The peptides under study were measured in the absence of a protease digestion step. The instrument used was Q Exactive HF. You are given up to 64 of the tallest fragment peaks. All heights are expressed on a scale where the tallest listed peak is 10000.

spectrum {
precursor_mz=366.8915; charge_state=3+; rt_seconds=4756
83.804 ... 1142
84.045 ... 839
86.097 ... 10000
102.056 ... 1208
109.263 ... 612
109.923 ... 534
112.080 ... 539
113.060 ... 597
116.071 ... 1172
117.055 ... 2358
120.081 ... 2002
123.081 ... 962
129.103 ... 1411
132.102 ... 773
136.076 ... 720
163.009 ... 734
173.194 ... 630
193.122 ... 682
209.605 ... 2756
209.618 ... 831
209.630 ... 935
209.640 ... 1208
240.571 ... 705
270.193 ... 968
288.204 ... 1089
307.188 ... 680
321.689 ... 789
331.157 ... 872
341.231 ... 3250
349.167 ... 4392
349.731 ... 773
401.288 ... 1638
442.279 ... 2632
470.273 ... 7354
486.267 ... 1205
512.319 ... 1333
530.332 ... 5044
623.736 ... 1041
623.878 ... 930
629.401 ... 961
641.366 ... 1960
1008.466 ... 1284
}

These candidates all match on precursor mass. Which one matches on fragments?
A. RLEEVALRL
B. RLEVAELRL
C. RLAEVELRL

RLAEVELRL, choice C. The counts of b and y ions that match are 4 for A, 5 for B and 8 for C.

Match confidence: 99%
Identified fragments: immonium L/I 86.097, b4 470.273, y4 530.332, b3 341.231, a4 442.279, y3 401.288, y4-H2O 512.319, immonium E 102.056, y2 288.204, b2 270.193, y5 629.401, immonium E-H2O 84.045, y1 132.102